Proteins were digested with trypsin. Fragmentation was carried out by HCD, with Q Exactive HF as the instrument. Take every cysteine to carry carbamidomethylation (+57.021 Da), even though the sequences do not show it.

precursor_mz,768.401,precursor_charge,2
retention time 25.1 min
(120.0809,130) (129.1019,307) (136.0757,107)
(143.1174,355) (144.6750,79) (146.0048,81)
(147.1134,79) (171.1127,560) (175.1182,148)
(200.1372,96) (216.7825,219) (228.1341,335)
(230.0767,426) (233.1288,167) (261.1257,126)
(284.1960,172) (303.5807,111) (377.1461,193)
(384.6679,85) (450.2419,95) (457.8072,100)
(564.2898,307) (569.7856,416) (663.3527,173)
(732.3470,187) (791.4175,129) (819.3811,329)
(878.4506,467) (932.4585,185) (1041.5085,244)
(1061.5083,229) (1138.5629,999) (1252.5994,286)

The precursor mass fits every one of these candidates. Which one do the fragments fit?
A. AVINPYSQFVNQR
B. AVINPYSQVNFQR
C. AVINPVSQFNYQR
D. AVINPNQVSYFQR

It's B: AVINPYSQVNFQR.

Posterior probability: 99%
Matched peaks:
  120.0809 imm(F)
  136.0757 imm(Y)
  143.1174 a2
  171.1127 b2
  175.1182 y1
  200.1372 internal IN-CO
  228.1341 internal IN
  284.1960 b3
  450.2419 y3
  564.2898 y4
  569.7856 y9^2
  663.3527 y5
  791.4175 y6
  878.4506 y7
  1041.5085 y8
  1138.5629 y9
  1252.5994 y10